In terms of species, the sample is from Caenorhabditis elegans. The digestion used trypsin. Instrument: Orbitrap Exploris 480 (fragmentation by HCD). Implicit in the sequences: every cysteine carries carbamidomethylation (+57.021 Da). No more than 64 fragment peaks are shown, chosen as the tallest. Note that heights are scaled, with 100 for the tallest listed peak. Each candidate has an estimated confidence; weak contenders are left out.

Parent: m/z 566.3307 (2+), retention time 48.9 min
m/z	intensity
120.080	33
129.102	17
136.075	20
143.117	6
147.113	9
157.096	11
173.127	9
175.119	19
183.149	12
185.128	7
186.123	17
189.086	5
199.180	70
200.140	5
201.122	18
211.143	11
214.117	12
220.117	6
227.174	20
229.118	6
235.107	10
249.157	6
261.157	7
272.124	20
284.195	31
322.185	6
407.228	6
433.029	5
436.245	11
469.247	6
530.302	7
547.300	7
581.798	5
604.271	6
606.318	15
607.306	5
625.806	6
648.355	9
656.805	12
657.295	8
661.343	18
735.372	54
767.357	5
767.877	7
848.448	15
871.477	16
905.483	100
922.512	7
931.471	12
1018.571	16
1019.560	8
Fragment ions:
m/z 905.483: y8
m/z 199.180: a2
m/z 735.372: y6
m/z 284.195: b3
m/z 227.174: b2
m/z 175.119: y1
m/z 201.122: internal LS
m/z 1018.571: y9
m/z 648.355: y5
m/z 173.127: internal LS-CO
m/z 547.300: y4
m/z 189.086: internal ST
Matches:
  ILGLSTLVCR (0.99)
Theoretical neutral mass: 1130.6482 Da | Error: -1.2 ppm | Share of listed intensity explained: 47% | Bond coverage: 7 of 9 | Protein: Ral GTPase-activating protein subunit alpha/beta N-terminal domain-containing protein (hgap-2, A0A1I6CM66) | Organism: Caenorhabditis elegans